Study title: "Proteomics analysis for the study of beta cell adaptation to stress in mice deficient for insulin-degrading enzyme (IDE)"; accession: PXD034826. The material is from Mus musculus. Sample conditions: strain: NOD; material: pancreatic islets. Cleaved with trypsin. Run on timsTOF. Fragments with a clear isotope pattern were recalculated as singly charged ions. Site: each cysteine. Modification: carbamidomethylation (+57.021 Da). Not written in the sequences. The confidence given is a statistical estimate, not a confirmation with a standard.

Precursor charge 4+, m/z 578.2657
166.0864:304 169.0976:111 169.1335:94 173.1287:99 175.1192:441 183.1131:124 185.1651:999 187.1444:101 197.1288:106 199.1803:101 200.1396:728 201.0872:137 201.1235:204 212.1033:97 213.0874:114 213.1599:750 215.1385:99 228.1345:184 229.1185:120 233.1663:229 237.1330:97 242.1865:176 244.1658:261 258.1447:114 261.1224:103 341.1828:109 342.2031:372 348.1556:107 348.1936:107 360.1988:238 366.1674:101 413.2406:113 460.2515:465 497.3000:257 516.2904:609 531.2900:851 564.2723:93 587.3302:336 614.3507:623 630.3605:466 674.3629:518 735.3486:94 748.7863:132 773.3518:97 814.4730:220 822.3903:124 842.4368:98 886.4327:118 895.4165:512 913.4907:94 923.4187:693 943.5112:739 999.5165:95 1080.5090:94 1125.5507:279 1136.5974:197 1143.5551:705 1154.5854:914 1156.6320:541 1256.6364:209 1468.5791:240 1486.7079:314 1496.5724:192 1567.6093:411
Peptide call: NIDDGTSDRPYSHALVAGIDR plus a calcium ion in place of two protons (+37.947 Da), site not determined
Conf.: 40%
Alternatives: none in contention
Labelled peaks: y1+ 175.1192; y4+ 460.2515; y5+ 531.2900; y6+ 630.3605; y8+ 814.4730; b2+ 228.1345; b13+ 1496.5724; b13++ 748.7863; b14+ 1567.6093; a2+ 200.1396; a13+ 1468.5791; int PYS 348.1556